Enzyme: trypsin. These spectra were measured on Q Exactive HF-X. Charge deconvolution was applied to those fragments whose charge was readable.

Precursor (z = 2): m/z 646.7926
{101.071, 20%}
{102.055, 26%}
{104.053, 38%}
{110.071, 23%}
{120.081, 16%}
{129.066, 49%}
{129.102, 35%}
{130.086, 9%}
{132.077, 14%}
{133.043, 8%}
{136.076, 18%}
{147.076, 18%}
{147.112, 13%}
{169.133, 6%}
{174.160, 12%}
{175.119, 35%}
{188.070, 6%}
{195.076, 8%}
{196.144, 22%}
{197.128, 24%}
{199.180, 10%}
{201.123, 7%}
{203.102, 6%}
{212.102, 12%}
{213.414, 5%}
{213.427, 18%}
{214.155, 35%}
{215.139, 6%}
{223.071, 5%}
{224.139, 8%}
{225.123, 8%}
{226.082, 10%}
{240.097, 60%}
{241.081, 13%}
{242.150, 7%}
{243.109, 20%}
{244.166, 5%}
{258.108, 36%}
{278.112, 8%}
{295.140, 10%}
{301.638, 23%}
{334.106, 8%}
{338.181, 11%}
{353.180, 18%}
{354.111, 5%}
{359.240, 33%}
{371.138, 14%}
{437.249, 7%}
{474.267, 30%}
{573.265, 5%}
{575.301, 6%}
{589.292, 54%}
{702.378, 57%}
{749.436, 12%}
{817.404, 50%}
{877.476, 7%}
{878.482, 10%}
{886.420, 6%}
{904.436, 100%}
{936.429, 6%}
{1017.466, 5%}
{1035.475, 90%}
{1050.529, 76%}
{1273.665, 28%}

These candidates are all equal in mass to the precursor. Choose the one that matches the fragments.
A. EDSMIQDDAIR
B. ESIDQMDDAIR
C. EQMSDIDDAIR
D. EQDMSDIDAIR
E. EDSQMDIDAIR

Answer: C

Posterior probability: 99%
Fragment annotation:
| m/z | ion |
|---|---|
| 101.071 | imm Q |
| 102.055 | a1 |
| 104.053 | imm M |
| 175.119 | y1 |
| 240.097 | b2-H2O |
| 241.081 | b2-NH3 |
| 258.108 | b2 |
| 334.106 | int MSD |
| 359.240 | y3 |
| 371.138 | b3-H2O |
| 474.267 | y4 |
| 573.265 | y10-H2O++ |
| 589.292 | y5 |
| 702.378 | y6 |
| 817.404 | y7 |
| 886.420 | y8-H2O |
| 904.436 | y8 |
| 1017.466 | y9-H2O |
| 1035.475 | y9 |